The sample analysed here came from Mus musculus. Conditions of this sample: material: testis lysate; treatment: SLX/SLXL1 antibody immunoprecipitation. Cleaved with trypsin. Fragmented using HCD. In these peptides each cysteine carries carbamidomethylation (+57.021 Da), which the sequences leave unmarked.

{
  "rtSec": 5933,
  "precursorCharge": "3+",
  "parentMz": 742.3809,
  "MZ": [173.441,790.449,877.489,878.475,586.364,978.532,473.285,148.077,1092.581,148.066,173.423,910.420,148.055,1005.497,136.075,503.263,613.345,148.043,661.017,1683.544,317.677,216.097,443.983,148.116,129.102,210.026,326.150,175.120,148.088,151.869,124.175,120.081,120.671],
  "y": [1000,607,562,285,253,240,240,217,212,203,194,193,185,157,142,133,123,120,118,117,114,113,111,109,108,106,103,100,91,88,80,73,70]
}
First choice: LPIHDVDSQQNTSGFLGLQR - 90%
Chemical formula: C96H153N29O32 | Theoretical neutral mass: 2224.1236 Da | Mass error: -1.2 ppm | Intensity explained: 39% | Backbone bonds with an ion: 8 of 19 | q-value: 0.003 | Protein: Dickkopf-like protein 1 (Dkkl1, Q9QZL9) | Residues: 21-40 | Organism: Mus musculus | Neutral mass: 2224.121 Da | Cleavage: one end was not made by the enzyme
Assigned peaks: immonium F (120.08), y1 (175.12), y4 (473.29), b9++ (503.26), y5 (586.36), y7 (790.45), y8 (877.49), y9 (978.53), b9 (1005.50), y10 (1092.58)